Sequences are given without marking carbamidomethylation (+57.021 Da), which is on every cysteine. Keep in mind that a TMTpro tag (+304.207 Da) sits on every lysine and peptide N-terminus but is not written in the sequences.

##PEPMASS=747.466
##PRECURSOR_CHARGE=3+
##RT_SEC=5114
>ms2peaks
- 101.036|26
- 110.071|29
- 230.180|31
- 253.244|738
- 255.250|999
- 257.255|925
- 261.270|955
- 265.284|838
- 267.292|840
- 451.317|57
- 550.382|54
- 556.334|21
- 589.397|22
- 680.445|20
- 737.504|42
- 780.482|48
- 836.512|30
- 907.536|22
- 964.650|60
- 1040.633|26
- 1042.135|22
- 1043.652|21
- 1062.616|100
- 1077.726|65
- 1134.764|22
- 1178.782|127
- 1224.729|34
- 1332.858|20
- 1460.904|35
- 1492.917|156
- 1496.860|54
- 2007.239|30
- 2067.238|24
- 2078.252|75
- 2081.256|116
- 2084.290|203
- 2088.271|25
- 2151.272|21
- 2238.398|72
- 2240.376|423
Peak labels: 451.32 = y1, 550.38 = y2, 780.48 = y4, 1062.62 = y7, 737.50 = b1, 964.65 = b3, 1077.73 = b4, 1178.78 = b5, 1332.86 = b7, 1460.90 = b8, 2240.38 = prec
What it could be:
1. KVQLTPGQTEVK	90%
Modified residues: only the fixed ones; Residues whose order the peaks leave open: V2-Q3, P6-G7, T9-E10

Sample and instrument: Species sampled: Cricetulus griseus. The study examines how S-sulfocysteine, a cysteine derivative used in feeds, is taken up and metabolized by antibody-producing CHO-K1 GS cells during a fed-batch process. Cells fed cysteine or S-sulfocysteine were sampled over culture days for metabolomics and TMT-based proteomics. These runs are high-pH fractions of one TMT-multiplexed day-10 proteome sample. The peptides result from digestion with trypsin. The mass spectrometer used for acquisition was timsTOF Pro.